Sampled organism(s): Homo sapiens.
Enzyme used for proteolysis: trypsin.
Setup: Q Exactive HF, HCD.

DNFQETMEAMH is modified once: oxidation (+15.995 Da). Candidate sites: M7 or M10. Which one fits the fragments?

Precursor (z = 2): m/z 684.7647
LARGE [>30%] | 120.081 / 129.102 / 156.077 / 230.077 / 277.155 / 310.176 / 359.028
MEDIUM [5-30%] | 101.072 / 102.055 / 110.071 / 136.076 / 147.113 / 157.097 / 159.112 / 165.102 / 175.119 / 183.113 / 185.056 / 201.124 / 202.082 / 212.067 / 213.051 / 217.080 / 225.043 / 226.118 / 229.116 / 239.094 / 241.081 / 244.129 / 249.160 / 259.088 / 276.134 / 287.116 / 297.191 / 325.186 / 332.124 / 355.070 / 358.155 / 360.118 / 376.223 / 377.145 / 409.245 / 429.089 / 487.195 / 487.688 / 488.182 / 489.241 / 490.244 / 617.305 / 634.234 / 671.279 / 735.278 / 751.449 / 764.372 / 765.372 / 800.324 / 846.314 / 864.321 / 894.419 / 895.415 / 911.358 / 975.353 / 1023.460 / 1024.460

The assignment to M7 agrees with y2 at 287.116 and y3 at 358.155, while the assignment to M10 does not. The site is M7, that is, DNFQETM(ox)EAMH.

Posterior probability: 0.99
Peak labels:
101.072,immonium Q
102.055,immonium E
110.071,immonium H
120.081,immonium F
156.077,y1
202.082,a2
212.067,b2-18
213.051,b2-17
230.077,b2
287.116,y2
332.124,internal EAM
358.155,y3
360.118,b3-17
377.145,b3
487.195,y4
487.688,y8-18(2+)
488.182,b4-17
671.279,y6-64
735.278,y6
800.324,y7-64
846.314,y7-18
864.321,y7
975.353,y8-17